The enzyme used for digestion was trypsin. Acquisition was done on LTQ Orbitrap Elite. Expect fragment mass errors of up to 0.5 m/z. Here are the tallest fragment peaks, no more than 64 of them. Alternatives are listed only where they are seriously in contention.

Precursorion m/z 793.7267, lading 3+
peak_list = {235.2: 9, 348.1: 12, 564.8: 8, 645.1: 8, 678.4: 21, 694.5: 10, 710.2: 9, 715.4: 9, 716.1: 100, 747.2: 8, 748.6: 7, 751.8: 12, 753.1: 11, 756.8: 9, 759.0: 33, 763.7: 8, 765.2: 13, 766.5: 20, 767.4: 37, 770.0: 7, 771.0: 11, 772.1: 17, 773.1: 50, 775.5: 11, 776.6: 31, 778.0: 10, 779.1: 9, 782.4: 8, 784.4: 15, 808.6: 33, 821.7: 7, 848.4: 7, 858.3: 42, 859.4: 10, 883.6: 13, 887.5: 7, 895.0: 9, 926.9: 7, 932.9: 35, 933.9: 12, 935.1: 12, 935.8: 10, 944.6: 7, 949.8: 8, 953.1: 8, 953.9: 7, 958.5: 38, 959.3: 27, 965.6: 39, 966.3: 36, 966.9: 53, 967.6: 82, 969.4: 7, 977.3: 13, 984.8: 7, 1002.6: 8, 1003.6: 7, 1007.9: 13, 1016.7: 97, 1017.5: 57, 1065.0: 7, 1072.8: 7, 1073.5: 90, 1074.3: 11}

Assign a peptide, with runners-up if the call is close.
1. SFLVW[+31.9898]VNEEDHLRVISM[+15.9949]EK [0.90]

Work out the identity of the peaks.
235.2 [b(2)] | 348.1 [b(3)] | 564.8 [y(9)++] | 645.1 [y(15)+++] | 716.1 [y(17)+++] | 751.8 [y(12)++ or b(12)++] | 808.6 [y(13)++] | 858.3 [y(14)++] | 935.8 [b(15)++] | 966.9 [y(15)++] | 1016.7 [y(16)++] | 1073.5 [y(17)++]

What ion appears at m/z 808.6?
That's y(13)++ at m/z 808.6, in other words the last 13 residues (NEEDHLRVISMEK), charge 2+.

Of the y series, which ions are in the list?
y9, y13, y14, y15, y16 and y17.